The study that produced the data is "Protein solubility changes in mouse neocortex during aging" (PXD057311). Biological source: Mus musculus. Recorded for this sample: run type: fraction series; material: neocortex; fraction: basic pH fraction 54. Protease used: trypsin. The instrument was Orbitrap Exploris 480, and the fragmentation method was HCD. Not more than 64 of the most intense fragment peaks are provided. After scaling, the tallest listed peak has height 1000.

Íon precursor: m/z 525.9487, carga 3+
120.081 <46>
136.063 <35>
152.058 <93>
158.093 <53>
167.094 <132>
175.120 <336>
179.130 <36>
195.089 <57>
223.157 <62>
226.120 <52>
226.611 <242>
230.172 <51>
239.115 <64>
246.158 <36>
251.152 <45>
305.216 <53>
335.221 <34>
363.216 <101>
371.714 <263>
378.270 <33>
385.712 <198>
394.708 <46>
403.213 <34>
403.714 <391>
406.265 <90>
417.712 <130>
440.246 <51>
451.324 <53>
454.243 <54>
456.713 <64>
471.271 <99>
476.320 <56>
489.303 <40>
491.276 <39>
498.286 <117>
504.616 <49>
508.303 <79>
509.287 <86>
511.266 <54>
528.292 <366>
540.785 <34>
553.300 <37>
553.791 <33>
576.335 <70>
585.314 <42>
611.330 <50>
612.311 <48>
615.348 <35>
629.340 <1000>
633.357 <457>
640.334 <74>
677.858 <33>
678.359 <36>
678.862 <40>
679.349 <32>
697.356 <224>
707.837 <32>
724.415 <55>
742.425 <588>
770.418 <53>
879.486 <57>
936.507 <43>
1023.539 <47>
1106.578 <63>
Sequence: [TMTpro]-TM[Oxidation]SGHLTGPQAR 99%
Modifications: a TMTpro tag on the N-terminus and oxidation on M2
Theoretical neutral mass: 1574.8160 Da
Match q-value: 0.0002
Species: Mus musculus
Measured neutral mass: 1574.824 Da
Order not fixed by the main ion series: P9-Q10
Identified fragments:
175.120 y1 +R
246.158 y2 +A
471.271 y4 +PQ
528.292 y5 +G
629.340 y6 +T
742.425 y7 +L
371.714 y7++
879.486 y8 +H
440.246 y8++
936.507 y9 +G
1023.539 y10 +S
406.265 b1 +[TMTpro]-T
553.300 b2 +M[Oxidation]
640.334 b3 +S
697.356 b4 +G
417.712 b5++ +H
158.093 y1-NH3
454.243 y4-NH3
511.266 y5-NH3
611.330 y6-H2O
612.311 y6-NH3
724.415 y7-H2O
1106.578 y11-CH4SO
489.303 b2-CH4SO
576.335 b3-CH4SO
633.357 b4-CH4SO
679.349 b4-H2O
770.418 b5-CH4SO
378.270 a1
504.616 parent-CH4SO+++
167.094 GH-CO internal
195.089 GH internal
223.157 HL-CO internal
226.120 PQ internal
251.152 HL internal
305.216 whole tag